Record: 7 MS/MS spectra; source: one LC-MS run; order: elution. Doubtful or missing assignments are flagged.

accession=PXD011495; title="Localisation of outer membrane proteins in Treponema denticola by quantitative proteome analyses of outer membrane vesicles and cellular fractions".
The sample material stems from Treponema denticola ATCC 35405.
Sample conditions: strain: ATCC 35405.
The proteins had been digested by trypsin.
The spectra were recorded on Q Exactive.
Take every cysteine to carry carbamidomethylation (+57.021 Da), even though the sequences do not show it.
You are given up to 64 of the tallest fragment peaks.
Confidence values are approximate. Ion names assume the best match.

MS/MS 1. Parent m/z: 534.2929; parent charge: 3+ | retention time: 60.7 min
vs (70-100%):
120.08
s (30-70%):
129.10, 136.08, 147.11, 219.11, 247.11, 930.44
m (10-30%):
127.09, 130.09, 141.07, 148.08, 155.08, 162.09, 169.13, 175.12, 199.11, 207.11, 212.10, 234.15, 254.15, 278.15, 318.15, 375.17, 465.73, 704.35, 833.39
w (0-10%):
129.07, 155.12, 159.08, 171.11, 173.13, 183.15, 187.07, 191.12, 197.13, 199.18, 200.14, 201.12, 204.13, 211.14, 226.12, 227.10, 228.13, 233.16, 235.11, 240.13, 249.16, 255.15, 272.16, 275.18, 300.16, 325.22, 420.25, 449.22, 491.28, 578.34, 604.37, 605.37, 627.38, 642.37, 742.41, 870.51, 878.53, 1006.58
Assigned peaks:
147.11,y1 +K
278.15,y2 +M
449.22,y4 +GN
578.34,y11^2
642.37,y13^2 +GA
247.11,b2 +(+26.02)-YG
318.15,b3 +A
375.17,b4 +G
129.10,y1-18
130.09,y1-17
162.09,a1
219.11,a2
228.13,int(GAV)
136.08,immonium Y
Matches:
* (+26.02)-YGAGAGAVRPIIGNMK - 40%

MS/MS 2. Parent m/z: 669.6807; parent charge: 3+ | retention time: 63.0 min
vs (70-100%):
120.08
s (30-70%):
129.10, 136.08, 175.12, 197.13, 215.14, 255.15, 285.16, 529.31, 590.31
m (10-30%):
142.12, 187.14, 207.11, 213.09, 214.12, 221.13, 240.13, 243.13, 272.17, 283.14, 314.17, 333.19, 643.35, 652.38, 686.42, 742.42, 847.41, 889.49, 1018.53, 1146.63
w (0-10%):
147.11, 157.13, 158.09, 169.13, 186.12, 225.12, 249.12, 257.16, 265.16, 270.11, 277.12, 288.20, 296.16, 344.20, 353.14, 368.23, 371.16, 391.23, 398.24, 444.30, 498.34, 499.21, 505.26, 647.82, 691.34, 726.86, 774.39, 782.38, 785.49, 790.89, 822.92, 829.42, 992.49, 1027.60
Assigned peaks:
175.12,y1 +R
333.19,y3 +SA
529.31,y5 +PV
265.16,y5^2
643.35,y6 +N
742.42,y7 +V
889.49,y8 +F
1018.53,y9 +E
1146.63,y10 +K
774.39,y14^2
822.92,y15^2 +P
215.14,b2 +IT
158.09,y1-17
197.13,b2-18
344.20,b3-18
187.14,a2
186.12,int(VN-28)
213.09,int(PD)
214.12,int(VN)
221.13,int(TF-28)
249.12,int(TF)
257.16,int(QK)
270.11,int(PDG)
277.12,int(EF)
371.16,int(PDGT)
499.21,int(PDGTQ)
120.08,immonium F
Matches:
* ITFPDGTQKEFVNPVSAR picked at isotope +1 - 90%
Calculated mass: 2005.0269 Da | Share of listed intensity explained: 52% | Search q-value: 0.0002 | Order not shown by the fragments: I1-T2, D5-Q8, P14-V15, S16-A17

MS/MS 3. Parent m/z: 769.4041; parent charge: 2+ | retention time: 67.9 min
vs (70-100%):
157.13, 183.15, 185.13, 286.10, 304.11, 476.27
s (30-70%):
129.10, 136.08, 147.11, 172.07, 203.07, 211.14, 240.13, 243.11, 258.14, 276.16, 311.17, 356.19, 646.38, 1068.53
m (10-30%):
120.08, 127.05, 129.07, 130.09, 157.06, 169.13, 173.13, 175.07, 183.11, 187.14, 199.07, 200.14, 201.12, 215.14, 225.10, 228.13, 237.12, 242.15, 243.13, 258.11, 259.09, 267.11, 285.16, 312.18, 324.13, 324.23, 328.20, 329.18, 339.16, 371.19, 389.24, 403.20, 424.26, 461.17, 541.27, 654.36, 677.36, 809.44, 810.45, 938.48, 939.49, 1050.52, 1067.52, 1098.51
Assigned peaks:
147.11,y1 +K
276.16,y2 +E
389.24,y3 +L
476.27,y4 +S
646.38,y6 +GI
809.44,y7 +Y
938.48,y8 +E
1067.52,y9 +E
185.13,b2 +LA
242.15,b3 +G
356.19,b4 +N
129.10,y1-18
130.09,y1-17
258.14,y2-18
339.16,b4-17
157.13,a2
328.20,a4
243.11,int(AGN)
285.16,int(GNI)
136.08,immonium Y
810.45,y7 13C
939.49,y8 13C
1068.53,y9 13C
Matches:
* LAGNIEEYGISLEK picked at isotope +2 - 99%
Calculated mass: 1534.7879 Da | Share of listed intensity explained: 45% | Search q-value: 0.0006 | Order not shown by the fragments: L1-A2, G9-I10

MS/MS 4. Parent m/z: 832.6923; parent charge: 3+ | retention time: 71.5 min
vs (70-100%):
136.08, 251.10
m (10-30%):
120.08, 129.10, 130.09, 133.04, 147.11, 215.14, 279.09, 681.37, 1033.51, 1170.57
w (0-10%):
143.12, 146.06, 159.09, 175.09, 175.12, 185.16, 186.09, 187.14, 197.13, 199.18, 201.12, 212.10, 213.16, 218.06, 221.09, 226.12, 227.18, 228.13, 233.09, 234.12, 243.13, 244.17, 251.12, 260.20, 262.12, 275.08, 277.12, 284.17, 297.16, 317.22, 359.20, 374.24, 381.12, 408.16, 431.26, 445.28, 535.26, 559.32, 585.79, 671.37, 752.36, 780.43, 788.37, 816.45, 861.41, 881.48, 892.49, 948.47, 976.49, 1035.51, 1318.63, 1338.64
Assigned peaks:
147.11,y1 +K
260.20,y2 +I
317.22,y3 +G
374.24,y4 +G
445.28,y5 +A
559.32,y6 +N
816.45,y9 +SGL
976.49,y10 +C
1033.51,y11 +G
1170.57,y12 +H
585.79,y12^2
752.36,y15^2 +DAF
861.41,y17^2 +FA
279.09,b2 +DY
129.10,y1-18
130.09,y1-17
251.10,a2
186.09,int(NA)
218.06,int(GC)
221.09,int(YG)
228.13,int(LN)
234.12,int(NF-28)
262.12,int(NF)
275.08,int(CN)
381.12,int(YGC)
120.08,immonium F
133.04,immonium C(cam)
136.08,immonium Y
Matches:
* DYYGCNFADAFHGCSGLNAGGIK picked at isotope +2 - 98%
Calculated mass: 2493.0478 Da | Share of listed intensity explained: 68% | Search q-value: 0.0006 | Order not shown by the fragments: D1-Y2, Y3-N6, F7-A8, D9-F11, S15-L17

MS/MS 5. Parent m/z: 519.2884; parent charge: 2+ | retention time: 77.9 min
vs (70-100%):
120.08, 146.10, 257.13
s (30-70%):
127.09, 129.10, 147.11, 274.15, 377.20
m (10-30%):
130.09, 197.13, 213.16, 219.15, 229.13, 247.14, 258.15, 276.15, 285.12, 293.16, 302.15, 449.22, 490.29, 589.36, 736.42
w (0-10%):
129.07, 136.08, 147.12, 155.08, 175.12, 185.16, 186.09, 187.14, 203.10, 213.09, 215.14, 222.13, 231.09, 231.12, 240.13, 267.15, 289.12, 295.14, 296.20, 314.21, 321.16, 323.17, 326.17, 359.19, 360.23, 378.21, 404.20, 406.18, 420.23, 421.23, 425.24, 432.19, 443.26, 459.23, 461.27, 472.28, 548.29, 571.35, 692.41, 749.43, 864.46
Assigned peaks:
147.11,y1 +K
276.15,y2 +E
377.20,y3 +T
490.29,y4 +I
589.36,y5 +V
736.42,y6 +F
155.08,b1 +(+26.02)-Q
302.15,b2 +F
449.22,b3 +F
548.29,b4 +V
129.10,y1-18
130.09,y1-17
258.15,y2-18
359.19,y3-18
472.28,y4-18
571.35,y5-18
285.12,b2-17
432.19,b3-17
127.09,a1
274.15,a2
421.23,a3
185.16,int(VI-28)
187.14,int(IT-28)
197.13,int(IT-18)
213.16,int(VI)
215.14,int(IT)
219.15,int(FV-28)
247.14,int(FV)
267.15,int(FF-28)
295.14,int(FF)
296.20,int(VIT-18)
314.21,int(VIT)
360.23,int(FVI)
461.27,int(FVIT)
120.08,immonium F
Matches:
* (+26.02)-QFFVITEK - 90%
Calculated mass: 1036.5593 Da | Mass error: +2.8 ppm | Share of listed intensity explained: 69% | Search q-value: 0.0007 | Order not shown by the fragments: none

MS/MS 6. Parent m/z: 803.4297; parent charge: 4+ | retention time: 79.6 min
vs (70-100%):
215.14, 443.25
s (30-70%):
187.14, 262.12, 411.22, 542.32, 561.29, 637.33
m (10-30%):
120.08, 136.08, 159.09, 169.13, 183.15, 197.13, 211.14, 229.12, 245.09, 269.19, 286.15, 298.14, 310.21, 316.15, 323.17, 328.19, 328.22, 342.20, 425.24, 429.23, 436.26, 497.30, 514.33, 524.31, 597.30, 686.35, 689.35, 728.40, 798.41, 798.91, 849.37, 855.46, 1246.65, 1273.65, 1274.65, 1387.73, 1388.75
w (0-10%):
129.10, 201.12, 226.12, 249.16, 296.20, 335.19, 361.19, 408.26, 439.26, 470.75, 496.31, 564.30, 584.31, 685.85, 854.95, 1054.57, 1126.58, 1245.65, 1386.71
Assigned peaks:
335.19,y3 +TSK
561.29,y5 +PE
689.35,y7 +GA
849.37,y8 +C
470.75,b8^2
1126.58,b9 +W
1273.65,b10 +F
637.33,b10^2
685.85,b11^2 +P
798.41,b13^2 +PQ
854.95,b14^2 +L
129.10,y1-18
159.09,y3-18^2
1245.65,a10
120.08,immonium F
686.35,b11^2 13C
798.91,b13^2 13C
855.46,b14^2 13C
1246.65,a10 13C
1274.65,b10 13C
Matches:
* DRVIATHFWFPPQLLPLVEVCGAPETSK picked at isotope +3 - 90%
Calculated mass: 3206.6587 Da | Share of listed intensity explained: 25% | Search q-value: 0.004 | Order not shown by the fragments: D1-F8, P12-Q13, L15-V20, G22-A23, P24-E25, T26-K28

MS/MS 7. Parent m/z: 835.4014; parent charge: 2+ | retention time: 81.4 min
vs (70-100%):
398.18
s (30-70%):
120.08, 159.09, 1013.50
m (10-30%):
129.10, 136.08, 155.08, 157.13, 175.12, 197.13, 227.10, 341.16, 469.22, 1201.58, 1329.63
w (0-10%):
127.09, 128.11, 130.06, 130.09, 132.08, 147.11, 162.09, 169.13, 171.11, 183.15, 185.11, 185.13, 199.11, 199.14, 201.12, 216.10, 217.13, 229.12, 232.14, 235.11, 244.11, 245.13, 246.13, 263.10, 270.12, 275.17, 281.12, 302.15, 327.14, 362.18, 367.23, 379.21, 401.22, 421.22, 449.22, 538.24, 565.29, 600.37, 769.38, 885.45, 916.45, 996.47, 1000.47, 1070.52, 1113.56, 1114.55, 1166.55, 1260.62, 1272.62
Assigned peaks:
175.12,y1 +R
232.14,y2 +G
379.21,y3 +F
565.29,y4 +W
769.38,y6 +GF
916.45,y7 +F
1013.50,y8 +P
1114.55,y9 +T
1201.58,y10 +S
1272.62,y11 +A
1329.63,y12 +G
155.08,b2 +(+26.02)-AG
341.16,b3 +W
398.18,b4 +G
469.22,b5 +A
362.18,y3-17
996.47,y8-17
538.24,b6-18
127.09,a2
171.11,int(TP-28)
199.11,int(TP)
216.10,int(GAS)
217.13,int(PF-28)
245.13,int(PF)
302.15,int(PFG)
449.22,int(PFGF)
120.08,immonium F
159.09,immonium W
Matches:
* (+26.02)-AGWGASTPFGFWFGR - 90%
Calculated mass: 1668.7837 Da | Mass error: +2.7 ppm | Share of listed intensity explained: 63% | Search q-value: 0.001 | Order not shown by the fragments: A1-G2, G10-F11